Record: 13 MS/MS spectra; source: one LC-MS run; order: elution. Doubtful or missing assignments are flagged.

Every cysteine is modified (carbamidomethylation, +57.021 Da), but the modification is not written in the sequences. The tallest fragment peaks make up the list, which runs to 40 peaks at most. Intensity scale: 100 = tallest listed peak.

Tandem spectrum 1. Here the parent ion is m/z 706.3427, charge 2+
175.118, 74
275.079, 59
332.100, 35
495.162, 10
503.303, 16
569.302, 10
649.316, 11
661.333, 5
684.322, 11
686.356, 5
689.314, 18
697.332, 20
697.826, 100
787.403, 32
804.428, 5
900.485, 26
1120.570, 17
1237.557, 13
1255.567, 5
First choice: NCGYLTAETARR, confident, 99%
Formula: C57H94N20O20S | Monoisotopic mass: 1410.6674 Da | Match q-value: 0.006
Explained peaks: y1 175.118, y4 503.303, y7 804.428, y10++ 569.302, y11++ 649.316, b2 275.079, b3 332.100, b4 495.162, b11 1237.557, y6-NH3 686.356, y7-NH3 787.403, y8-NH3 900.485, y10-NH3 1120.570, precursor-H2O++ 697.332, precursor-NH3++ 697.826

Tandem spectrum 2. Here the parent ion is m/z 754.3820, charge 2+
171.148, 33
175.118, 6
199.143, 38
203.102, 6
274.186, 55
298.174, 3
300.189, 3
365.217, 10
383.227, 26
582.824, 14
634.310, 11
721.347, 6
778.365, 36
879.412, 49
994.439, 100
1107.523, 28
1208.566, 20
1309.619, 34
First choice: VVTTIDTGSGTSDVR, confident, 99%
Formula: C61H106N18O26 | Monoisotopic mass: 1506.7526 Da | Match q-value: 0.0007
Explained peaks: y1 175.118, y2 274.186, y6 634.310, y7 721.347, y8 778.365, y9 879.412, y10 994.439, y11 1107.523, y12 1208.566, y13 1309.619, b2 199.143, b3 300.189, b4-H2O 383.227, a2 171.148, int TT 203.102

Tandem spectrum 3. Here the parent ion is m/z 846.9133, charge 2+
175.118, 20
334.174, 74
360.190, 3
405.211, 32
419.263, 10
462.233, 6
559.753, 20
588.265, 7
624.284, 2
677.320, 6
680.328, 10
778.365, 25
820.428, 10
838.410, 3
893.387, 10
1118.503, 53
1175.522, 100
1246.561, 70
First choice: IGYLAGPQDTSTGQER, confident, 99%
Formula: C71H113N21O27 | Monoisotopic mass: 1691.8115 Da | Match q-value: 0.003
Explained peaks: y1 175.118, y6 677.320, y7 778.365, y8 893.387, y10 1118.503, y10++ 559.753, y11 1175.522, y11++ 588.265, y12 1246.561, y13++ 680.328, b3 334.174, int GYLA 405.211

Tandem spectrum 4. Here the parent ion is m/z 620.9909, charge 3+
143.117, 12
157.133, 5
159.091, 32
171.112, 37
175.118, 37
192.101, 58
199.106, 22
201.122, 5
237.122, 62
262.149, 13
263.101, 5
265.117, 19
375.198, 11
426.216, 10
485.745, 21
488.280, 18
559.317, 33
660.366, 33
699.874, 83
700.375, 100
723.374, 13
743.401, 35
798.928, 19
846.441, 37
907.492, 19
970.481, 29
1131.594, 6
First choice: YTPTPAVSHAILAYNSR, confident, 99%
Formula: C84H129N23O25 | Monoisotopic mass: 1859.9530 Da | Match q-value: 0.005
Explained peaks: y1 175.118, y2 262.149, y6 723.374, y8 907.492, y13++ 699.874, y15++ 798.928, b2 265.117, a2 237.122, y13++ M+1 700.375

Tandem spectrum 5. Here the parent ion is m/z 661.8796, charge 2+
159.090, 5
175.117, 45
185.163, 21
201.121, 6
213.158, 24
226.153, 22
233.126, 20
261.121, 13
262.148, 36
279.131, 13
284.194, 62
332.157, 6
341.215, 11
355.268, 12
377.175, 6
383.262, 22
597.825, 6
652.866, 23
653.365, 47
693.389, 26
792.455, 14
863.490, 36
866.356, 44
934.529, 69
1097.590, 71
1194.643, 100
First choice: KPYAAVYEILR, confident, 99%
Formula: C63H99N15O16 | Monoisotopic mass: 1321.7394 Da | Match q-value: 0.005
Explained peaks: y1 175.117, y5 693.389, y6 792.455, y7 863.490, y8 934.529, y9 1097.590, y10 1194.643, y10++ 597.825, b2 226.153, precursor-H2O++ 652.866, int PY-CO 233.126, int PY 261.121, int PYA 332.157

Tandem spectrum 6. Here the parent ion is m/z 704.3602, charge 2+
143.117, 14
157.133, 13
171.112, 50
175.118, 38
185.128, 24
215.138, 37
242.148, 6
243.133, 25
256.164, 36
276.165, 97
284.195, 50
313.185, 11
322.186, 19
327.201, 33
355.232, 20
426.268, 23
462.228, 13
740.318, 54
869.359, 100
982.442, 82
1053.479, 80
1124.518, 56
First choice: VALAAIEYDADTR, confident, 99%
Formula: C61H98N16O22 | Monoisotopic mass: 1406.7042 Da | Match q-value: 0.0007
Explained peaks: y1 175.118, y2 276.165, y4 462.228, y6 740.318, y7 869.359, y8 982.442, y9 1053.479, y10 1124.518, b2 171.112, b3 284.195, b4 355.232, b5 426.268, a2 143.117, int AL-CO 157.133, int AL 185.128, int IE-CO 215.138, int IE 243.133, int ALA 256.164, int ALAA 327.201

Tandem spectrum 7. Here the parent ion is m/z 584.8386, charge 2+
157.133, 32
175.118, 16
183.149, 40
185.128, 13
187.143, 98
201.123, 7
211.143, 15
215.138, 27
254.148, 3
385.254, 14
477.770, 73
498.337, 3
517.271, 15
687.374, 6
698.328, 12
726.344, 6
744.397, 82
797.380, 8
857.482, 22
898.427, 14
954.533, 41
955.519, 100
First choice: ITPLGGLGEVGR, confident, 99%
Formula: C51H89N15O16 | Monoisotopic mass: 1167.6612 Da | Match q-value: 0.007
Explained peaks: y1 175.118, y5 517.271, y7 687.374, y8 744.397, y9 857.482, y10 954.533, y10++ 477.770, b2 215.138, a2 187.143, int PL-CO 183.149, int PL 211.143

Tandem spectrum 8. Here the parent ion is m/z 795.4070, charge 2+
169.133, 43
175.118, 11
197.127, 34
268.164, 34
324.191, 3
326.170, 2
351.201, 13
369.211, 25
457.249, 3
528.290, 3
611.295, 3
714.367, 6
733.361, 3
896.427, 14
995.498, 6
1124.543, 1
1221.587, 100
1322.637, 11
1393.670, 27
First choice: PVATPEVYAQMIDR, leaning, 65%; PVATPEVYAQMLDR, doubtful, 30%
Explained peaks (top candidate): y1 175.118, y6 733.361, y7 896.427, y8 995.498, y9 1124.543, y10 1221.587, y10++ 611.295, y11 1322.637, y12 1393.670, b2 197.127, b3 268.164, b4 369.211, b4-H2O 351.201, a2 169.133, int PEV 326.170

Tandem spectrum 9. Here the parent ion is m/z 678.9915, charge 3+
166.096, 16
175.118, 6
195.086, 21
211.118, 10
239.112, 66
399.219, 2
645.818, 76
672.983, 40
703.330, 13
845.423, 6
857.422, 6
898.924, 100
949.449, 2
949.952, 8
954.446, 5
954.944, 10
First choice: HTPFFDNYRPQFYFR, fairly confident, 90%
Formula: C99H127N25O23 | Monoisotopic mass: 2033.9537 Da | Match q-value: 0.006
Explained peaks: y1 175.118, y6 857.422, y9++ 645.818, y10++ 703.330, y13++ 898.924, y14++ 949.449, b2 239.112, a2 211.118, precursor-H2O+++ 672.983

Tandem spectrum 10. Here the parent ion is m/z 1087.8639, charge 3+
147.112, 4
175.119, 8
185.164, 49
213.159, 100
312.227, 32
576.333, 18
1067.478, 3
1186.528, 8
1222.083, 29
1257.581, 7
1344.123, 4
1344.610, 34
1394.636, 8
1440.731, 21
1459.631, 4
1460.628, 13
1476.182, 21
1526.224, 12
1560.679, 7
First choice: VLVYTDEPLVSKDIETDSASCTFDSQLTK, fairly confident, 90%
Formula: C141H225N33O53S | Monoisotopic mass: 3260.5646 Da | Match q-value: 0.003
Explained peaks: y1 147.112, y10 1186.528, y11 1257.581, y12 1344.610, y13 1459.631, y14 1560.679, b2 213.159, b3 312.227, b5 576.333, a2 185.164

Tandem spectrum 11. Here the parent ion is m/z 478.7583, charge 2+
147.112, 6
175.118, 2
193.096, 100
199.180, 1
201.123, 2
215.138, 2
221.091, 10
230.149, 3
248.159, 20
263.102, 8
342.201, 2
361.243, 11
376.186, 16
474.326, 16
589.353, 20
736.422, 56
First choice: GYFDLLTK, confident, 99%
Formula: C46H69N9O13 | Monoisotopic mass: 955.5015 Da | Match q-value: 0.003
Explained peaks: y1 147.112, y2 248.159, y3 361.243, y4 474.326, y5 589.353, y6 736.422, b2 221.091, y2-H2O 230.149, a2 193.096, int LT 215.138, int FD 263.102, int DLL 342.201, int FDL 376.186

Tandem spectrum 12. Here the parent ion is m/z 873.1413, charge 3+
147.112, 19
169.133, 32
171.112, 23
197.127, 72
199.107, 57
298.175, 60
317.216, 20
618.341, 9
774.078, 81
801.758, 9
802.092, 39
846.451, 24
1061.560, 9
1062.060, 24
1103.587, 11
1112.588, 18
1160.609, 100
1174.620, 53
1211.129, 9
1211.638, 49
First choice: VPTPTGSLTDLTFIAEKEVSVDAVK, fairly confident, 90%
Formula: C117H193N27O40 | Monoisotopic mass: 2616.3898 Da | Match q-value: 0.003
Explained peaks: y1 147.112, y3 317.216, y6 618.341, y8 846.451, y10 1103.587, y11 1174.620, y20++ 1061.560, y22++ 1160.609, y22+++ 774.078, y23++ 1211.129, b2 197.127, b3 298.175, a2 169.133, int AV 171.112, int PT 199.107

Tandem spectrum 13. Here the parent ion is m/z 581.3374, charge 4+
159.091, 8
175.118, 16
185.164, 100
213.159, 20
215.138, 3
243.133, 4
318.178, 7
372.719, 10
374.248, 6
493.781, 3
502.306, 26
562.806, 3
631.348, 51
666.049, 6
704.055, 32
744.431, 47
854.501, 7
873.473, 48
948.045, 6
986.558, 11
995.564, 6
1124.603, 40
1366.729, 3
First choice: LVDTWLRPLLEIEIEQAKR, confident, 99%
Formula: C106H176N28O30 | Monoisotopic mass: 2321.3107 Da | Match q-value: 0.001
Explained peaks: y1 175.118, y3 374.248, y4 502.306, y5 631.348, y6 744.431, y6++ 372.719, y7 873.473, y8 986.558, y8++ 493.781, y14++ 854.501, y17+++ 704.055, b2 213.159, a2 185.164, int LE-CO 215.138, int LE 243.133, W immonium 159.091

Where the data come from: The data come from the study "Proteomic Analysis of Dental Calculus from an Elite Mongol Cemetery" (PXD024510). Recorded for this sample: organism: Homo sapiens; material: dental calculus (archaeological); extract: SP3 protein extraction, trypsin digest. Enzyme: trypsin. Which instrument? Q Exactive.